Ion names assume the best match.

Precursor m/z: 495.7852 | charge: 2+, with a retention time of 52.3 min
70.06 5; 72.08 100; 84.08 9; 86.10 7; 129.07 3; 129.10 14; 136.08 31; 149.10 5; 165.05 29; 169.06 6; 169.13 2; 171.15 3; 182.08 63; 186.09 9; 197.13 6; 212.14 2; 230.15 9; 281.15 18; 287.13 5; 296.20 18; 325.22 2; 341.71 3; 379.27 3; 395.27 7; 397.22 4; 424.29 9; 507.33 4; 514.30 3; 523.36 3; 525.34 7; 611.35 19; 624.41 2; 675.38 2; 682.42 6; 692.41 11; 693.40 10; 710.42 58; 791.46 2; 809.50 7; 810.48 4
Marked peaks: 182.08 -> y1, 281.15 -> y2, 186.09 -> b2, 287.13 -> b3, 611.35 -> b6, 710.42 -> b7, 169.06 -> b2-NH3, 397.22 -> b4-H2O, 692.41 -> b7-H2O, 693.40 -> b7-NH3, 682.42 -> a7, 169.13 -> int PV-CO, 197.13 -> int PV, 212.14 -> int TK-H2O, 230.15 -> int TK, 296.20 -> int PVV, 325.22 -> int KPV, 395.27 -> int PVVV, 424.29 -> int KPVV, 70.06 -> imm P, 72.08 -> imm V, 84.08 -> imm K-NH3, 136.08 -> imm Y
Putative peptide: GQTKPVVVY (very high, 99%)
Modifications: none
Elemental formula: C46H75N11O13
Monoisotopic mass: 989.5546 Da
Mass error: +1.3 ppm
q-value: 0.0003
Species: Homo sapiens
Residues whose order the peaks leave open: G1-Q2, K4-V6

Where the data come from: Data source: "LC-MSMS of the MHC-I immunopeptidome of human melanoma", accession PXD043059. Species sampled: Homo sapiens. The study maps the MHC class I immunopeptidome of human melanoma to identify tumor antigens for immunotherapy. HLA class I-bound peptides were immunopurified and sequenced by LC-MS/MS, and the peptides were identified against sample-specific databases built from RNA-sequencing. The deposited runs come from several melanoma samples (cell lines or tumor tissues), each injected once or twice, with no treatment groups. Recorded for this sample: extract: MHC class I immunoprecipitated peptides. Note that the peptides were measured with no protease digestion. For these measurements the instrument was orbitrap.